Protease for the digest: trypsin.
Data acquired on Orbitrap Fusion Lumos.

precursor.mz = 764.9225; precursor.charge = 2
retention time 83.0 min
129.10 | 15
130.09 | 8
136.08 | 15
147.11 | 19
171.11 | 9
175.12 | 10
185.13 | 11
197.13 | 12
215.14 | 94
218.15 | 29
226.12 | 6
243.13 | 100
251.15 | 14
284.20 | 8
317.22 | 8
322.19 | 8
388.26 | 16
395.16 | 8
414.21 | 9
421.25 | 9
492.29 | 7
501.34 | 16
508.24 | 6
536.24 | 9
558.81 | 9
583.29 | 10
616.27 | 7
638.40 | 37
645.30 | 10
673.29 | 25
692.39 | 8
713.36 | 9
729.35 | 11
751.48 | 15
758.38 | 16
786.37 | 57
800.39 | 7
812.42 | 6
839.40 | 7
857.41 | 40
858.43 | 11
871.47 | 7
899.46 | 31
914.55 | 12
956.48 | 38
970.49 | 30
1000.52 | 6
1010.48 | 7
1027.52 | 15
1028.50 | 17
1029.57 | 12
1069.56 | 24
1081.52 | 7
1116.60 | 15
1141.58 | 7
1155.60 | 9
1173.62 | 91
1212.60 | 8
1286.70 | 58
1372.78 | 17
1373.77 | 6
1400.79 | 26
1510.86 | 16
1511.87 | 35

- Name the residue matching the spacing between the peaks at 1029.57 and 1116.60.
  The peaks are 87.03 apart, matching serine (S) with residue mass 87.03.

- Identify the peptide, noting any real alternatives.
  LEIGSDYLHLAVAK (confidence 99%)

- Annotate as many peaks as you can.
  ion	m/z
y1-H2O	129.10
y1-NH3	130.09
imm Y	136.08
y1	147.11
internal IG	171.11
internal LA	185.13
a2	215.14
y2	218.15
b2	243.13
internal LH	251.15
internal LAV	284.20
y3	317.22
internal HLA	322.19
y4	388.26
internal YLH	414.21
internal HLAV	421.25
y5	501.34
y10++	558.81
y6	638.40
y7	751.48
y8	914.55
b9-H2O	1010.48
b9	1028.50
y9	1029.57
y10	1116.60
b10	1141.58
y11-H2O	1155.60
y11	1173.62
y12	1286.70

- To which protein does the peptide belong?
  Thioredoxin domain-containing protein (g.19013, A0A1B6F5V9, Cuerna arida), residues 55 to 68.

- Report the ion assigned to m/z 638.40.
  The ion y6 gives the peak at m/z 638.40; it corresponds to the last 6 residues (HLAVAK), charge 1+.

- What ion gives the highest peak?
  m/z 243.13 = b2; the first 2 residues (LE), charge 1+.

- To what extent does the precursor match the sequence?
  The error is +0.5 ppm, given a calculated m/z of 764.9221.